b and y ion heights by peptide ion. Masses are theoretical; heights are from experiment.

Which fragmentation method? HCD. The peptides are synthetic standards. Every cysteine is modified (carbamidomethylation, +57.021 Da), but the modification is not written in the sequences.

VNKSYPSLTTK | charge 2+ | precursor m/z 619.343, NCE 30
m=1138.6102;h=4 y10
m=1024.5674;h=31 y9
m=990.5255;h=2 b9
m=896.4724;h=100 y8
m=809.4404;h=47 y7
m=646.3770;h=83 y6
m=592.3090;h=8 b5
m=569.8088;h=39 y10++
m=549.3243;h=4 y5
m=512.7873;h=47 y9++
m=462.2922;h=2 y4
m=429.2456;h=11 b4
m=349.2082;h=15 y3
m=342.2136;h=7 b3
m=248.1605;h=13 y2
m=214.1186;h=17 b2
m=147.1128;h=12 y1

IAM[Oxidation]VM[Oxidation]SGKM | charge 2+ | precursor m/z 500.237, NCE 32
m=886.3831;h=100 y8
m=815.3460;h=82 y7
m=722.3212;h=4 b7
m=668.3106;h=65 y6
m=578.2676;h=3 b5
m=569.2422;h=49 y5
m=443.6952;h=15 y8++
m=431.2323;h=7 b4
m=422.2068;h=32 y4
m=408.1766;h=23 y7++
m=335.1747;h=11 y3
m=332.1638;h=25 b3
m=278.1533;h=13 y2
m=185.1284;h=72 b2
m=150.0583;h=20 y1

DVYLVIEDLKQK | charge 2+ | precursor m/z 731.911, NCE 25
m=1316.7096;h=4 b11
m=1248.7198;h=13 y10
m=1085.6565;h=27 y9
m=1060.5562;h=5 b9
m=972.5724;h=82 y8
m=947.4720;h=7 b8
m=873.5040;h=100 y7
m=832.4451;h=4 b7
m=760.4199;h=40 y6
m=703.4025;h=11 b6
m=674.3978;h=5 y11++
m=631.3774;h=17 y5
m=624.8635;h=75 y10++
m=590.3184;h=41 b5
m=543.3319;h=17 y9++
m=516.3504;h=15 y4
m=491.2500;h=70 b4
m=486.7899;h=6 y8++
m=437.2556;h=1 y7++
m=403.2664;h=11 y3
m=378.1660;h=82 b3
m=275.1714;h=12 y2
m=215.1026;h=20 b2
m=147.1128;h=8 y1